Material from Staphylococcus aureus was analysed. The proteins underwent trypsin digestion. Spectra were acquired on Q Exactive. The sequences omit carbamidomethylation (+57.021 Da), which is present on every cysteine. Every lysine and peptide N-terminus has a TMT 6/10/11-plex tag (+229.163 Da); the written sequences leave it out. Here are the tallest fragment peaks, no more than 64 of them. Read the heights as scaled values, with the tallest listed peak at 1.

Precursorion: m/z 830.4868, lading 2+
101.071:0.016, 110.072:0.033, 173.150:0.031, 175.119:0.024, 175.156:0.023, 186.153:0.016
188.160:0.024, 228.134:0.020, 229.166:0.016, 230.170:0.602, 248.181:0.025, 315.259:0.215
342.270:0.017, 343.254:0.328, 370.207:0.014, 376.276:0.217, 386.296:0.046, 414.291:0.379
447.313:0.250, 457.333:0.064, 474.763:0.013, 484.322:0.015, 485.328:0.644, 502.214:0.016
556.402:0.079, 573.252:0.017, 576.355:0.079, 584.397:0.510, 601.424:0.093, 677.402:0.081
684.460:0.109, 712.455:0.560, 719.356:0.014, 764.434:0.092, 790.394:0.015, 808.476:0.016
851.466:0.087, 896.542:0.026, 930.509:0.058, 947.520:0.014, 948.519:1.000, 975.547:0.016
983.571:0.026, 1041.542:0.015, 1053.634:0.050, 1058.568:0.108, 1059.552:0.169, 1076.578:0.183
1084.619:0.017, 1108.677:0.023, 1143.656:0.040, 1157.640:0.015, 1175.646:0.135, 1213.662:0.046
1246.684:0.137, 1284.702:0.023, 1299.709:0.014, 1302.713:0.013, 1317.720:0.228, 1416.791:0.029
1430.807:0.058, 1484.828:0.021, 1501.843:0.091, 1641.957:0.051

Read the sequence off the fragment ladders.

Given a precursor m/z of 830.4868 and a charge of 2+, the neutral mass equals 1658.959 Da.

y series (read from the C-terminus; start 19.018, water plus a proton):
y1 376.276: +357.258 = K(+229.16)
y2 447.313: +71.037 = A
y3 576.355: +129.042 = E
y4 677.402: +101.047 = T
y5 764.434: +87.032 = S
y6 851.466: +87.032 = S
y7 948.519: +97.053 = P
y8 1076.578: +128.059 = Q
y9 1175.646: +99.068 = V
y10 1246.684: +71.038 = A
y11 1317.720: +71.036 = A
Mass difference, last y ion to MH+: 342.25 = L/I with the terminal +229.16

b-ion series, N-terminus onward, starting at 1.007 (a proton):
b1 343.254: +342.247 = L/I with the terminal +229.16
b2 414.291: +71.037 = A
b3 485.328: +71.037 = A
b4 584.397: +99.069 = V
b5 712.455: +128.058 = Q
b7 896.542: +184.087 = perhaps P + S (order unknown)
b8 983.571: +87.029 = S
b9 1084.619: +101.048 = T
b10 1213.662: +129.043 = E
b11 1284.702: +71.040 = A
(MH+ - H2O) less the final b ion: 357.25 = K(+229.16)

Result: IAAVQPSSTEAK, 1658.961 Da (calculated). The mass differences alone cannot distinguish L from I.

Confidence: 99%
Explained peaks: 101.071: imm. Q; 228.134: int VQ; 230.170: tag ion; 315.259: a1; 343.254: b1; 370.207: int AAVQ; 376.276: y1; 386.296: a2; 414.291: b2; 447.313: y2; 457.333: a3; 474.763: y7^2; 485.328: b3; 502.214: int PSSTE; 556.402: a4; 573.252: int PSSTEA; 576.355: y3; 584.397: b4; 677.402: y4; 684.460: a5; 712.455: b5; 764.434: y5; 851.466: y6; 896.542: b7; 930.509: y7-18; 948.519: y7; 983.571: b8; 1058.568: y8-18; 1059.552: y8-17; 1076.578: y8; 1084.619: b9; 1157.640: y9-18; 1175.646: y9; 1213.662: b10; 1246.684: y10; 1284.702: b11; 1299.709: y11-18; 1317.720: y11